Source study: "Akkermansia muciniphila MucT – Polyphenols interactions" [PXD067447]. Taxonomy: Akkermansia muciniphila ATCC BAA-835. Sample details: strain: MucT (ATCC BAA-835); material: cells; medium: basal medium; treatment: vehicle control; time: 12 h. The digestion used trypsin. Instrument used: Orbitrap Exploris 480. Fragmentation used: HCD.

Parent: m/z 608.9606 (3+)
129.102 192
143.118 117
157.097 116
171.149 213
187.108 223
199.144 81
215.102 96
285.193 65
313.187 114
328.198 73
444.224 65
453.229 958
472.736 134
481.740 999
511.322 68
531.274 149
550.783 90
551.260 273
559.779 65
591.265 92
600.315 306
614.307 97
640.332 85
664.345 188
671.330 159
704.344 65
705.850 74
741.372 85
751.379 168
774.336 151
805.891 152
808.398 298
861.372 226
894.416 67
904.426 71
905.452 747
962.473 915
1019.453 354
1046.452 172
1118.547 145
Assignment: DVEAMGSKIDSASQATSK
Confidence: good, 90%
Not ruled out: none close
Modified residues: none
Molecular formula: C73H125N21O31S
Theoretical neutral mass: 1823.8571 Da
Precursor mass error: +1.6 ppm
Intensity explained: 12%
Backbone bonds with an ion: 5 of 17
Fragment annotation:
187.108: a2
129.102: y1-H2O
805.891: y16++
215.102: b2
741.372: y15++
640.332: y13++
705.850: y14++
894.416: y9
559.779: y11-NH3++
Probably co-isolated: VVDAEIVDDDK/2 at m/z 609.30, with b2 199.144, y5 591.265, y6 704.344, y8 904.426, y9 1019.453